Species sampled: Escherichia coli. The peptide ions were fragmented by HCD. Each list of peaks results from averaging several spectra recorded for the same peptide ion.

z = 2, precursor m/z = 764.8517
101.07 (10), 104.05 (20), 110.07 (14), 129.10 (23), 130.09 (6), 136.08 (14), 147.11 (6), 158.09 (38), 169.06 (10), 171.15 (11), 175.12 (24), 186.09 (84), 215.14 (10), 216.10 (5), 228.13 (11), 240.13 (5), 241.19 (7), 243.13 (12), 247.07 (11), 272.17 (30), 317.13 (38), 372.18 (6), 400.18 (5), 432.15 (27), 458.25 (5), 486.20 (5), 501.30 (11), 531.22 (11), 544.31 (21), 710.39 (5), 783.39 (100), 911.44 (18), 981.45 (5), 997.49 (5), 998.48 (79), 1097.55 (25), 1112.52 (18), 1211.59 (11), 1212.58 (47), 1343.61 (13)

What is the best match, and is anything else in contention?
NAMDVSQPNNWPR
Confidence: near certain

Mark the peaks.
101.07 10 imm(Q)
104.05 20 imm(M)
110.07 14 ?
129.10 23 ?
130.09 6 ?
136.08 14 ?
147.11 6 ?
158.09 38 a2
169.06 10 b2-17
171.15 11 ?
175.12 24 y1
186.09 84 b2
215.14 10 ?
216.10 5 internal SQ
228.13 11 ?
240.13 5 ?
241.19 7 ?
243.13 12 ?
247.07 11 internal MD
272.17 30 y2
317.13 38 b3
372.18 6 ?
400.18 5 ?
432.15 27 b4
458.25 5 y3
486.20 5 ?
501.30 11 ?
531.22 11 b5
544.31 21 ?
710.39 5 ?
783.39 100 y6
911.44 18 y7
981.45 5 y8-17
997.49 5 ?
998.48 79 y8
1097.55 25 y9
1112.52 18 ?
1211.59 11 ?
1212.58 47 y10
1343.61 13 y11

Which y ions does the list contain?
y1, y2, y3, y6, y7, y8, y9, y10 and y11.